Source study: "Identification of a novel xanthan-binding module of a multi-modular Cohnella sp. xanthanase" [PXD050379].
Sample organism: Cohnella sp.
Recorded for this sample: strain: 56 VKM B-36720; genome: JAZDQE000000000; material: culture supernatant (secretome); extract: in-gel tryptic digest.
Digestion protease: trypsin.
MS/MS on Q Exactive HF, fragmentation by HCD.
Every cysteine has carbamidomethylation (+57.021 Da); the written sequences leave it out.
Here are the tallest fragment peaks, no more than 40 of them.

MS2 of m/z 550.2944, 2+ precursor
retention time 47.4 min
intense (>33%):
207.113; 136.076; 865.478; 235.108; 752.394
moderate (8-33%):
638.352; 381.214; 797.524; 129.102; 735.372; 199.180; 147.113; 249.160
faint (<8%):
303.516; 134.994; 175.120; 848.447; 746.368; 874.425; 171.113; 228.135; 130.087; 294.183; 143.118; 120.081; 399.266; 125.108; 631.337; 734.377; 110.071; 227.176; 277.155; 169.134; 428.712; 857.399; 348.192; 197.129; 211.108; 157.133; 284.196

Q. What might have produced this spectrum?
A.
1) AYLNSGLSFK (confident, 99%)

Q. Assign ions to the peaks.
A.
207.113  a2+
136.076  Imm-Y
865.478  y8+
235.108  b2+
752.394  y7+
638.352  y6+
381.214  y3+
129.102  y1-H2O+
735.372  y7-NH3+
147.113  y1+
848.447  y8-NH3+
171.113  int(GL)
228.135  int(LN)
130.087  y1-NH3+
294.183  y2+
143.118  int(GL-CO)
120.081  Imm-F
277.155  y2-NH3+
348.192  b3+

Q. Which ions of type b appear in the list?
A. b2 and b3.